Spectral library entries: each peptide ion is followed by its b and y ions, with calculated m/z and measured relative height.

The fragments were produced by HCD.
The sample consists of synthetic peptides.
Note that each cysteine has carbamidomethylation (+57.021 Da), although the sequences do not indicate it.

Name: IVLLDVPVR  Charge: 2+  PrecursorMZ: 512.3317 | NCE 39
175.119 | 16 y1
213.160 | 53 b2
274.187 | 1 y2
326.244 | 6 b3
371.240 | 24 y3
470.309 | 100 y4
585.336 | 37 y5
698.420 | 26 y6
811.504 | 53 y7
910.572 | 7 y8

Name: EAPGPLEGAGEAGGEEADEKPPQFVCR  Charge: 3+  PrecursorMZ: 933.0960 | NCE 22
895.412 | 17 y16²⁺
903.451 | 33 y7
988.444 | 50 y18²⁺
1052.474 | 100 y20²⁺
1116.995 | 50 y21²⁺
1222.063 | 33 y23²⁺
1250.574 | 17 y24²⁺
1299.100 | 33 y25²⁺

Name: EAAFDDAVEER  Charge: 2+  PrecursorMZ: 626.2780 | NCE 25
175.119 | 6 y1
201.087 | 30 b2
272.124 | 21 b3
304.162 | 14 y2
419.193 | 3 b4
433.204 | 33 y3
490.720 | 16 y8²⁺
526.238 | 10 y9²⁺
532.273 | 25 y4
534.219 | 2 b5
561.757 | 3 y10²⁺
603.310 | 20 y5
649.246 | 2 b6
718.337 | 40 y6
720.284 | 2 b7
833.364 | 100 y7
980.432 | 46 y8
1051.469 | 36 y9
1122.506 | 2 y10

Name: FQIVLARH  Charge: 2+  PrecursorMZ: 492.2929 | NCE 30
156.077 | 13 y1
276.134 | 51 b2
298.187 | 4 y5²⁺
312.178 | 6 y2
354.729 | 11 y6²⁺
383.215 | 26 y3
389.218 | 17 b3
488.287 | 7 b4
496.299 | 66 y4
595.367 | 100 y5
708.452 | 32 y6
828.509 | 9 b7

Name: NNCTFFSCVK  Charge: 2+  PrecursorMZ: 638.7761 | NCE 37
147.113 | 33 y1
229.093 | 50 b2
246.181 | 25 y2
389.124 | 16 b3
394.194 | 3 y6²⁺
406.212 | 44 y3
493.244 | 100 y4
640.312 | 95 y5
787.381 | 71 y6
888.428 | 48 y7
1048.459 | 24 y8

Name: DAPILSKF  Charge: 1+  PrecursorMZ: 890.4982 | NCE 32
187.071 | 4 b2
284.124 | 100 b3
294.181 | 34 y2
381.213 | 38 y3
397.208 | 87 b4
494.297 | 35 y4
510.292 | 38 b5
597.324 | 17 b6
607.381 | 3 y5
704.434 | 46 y6
725.419 | 3 b7
775.471 | 14 y7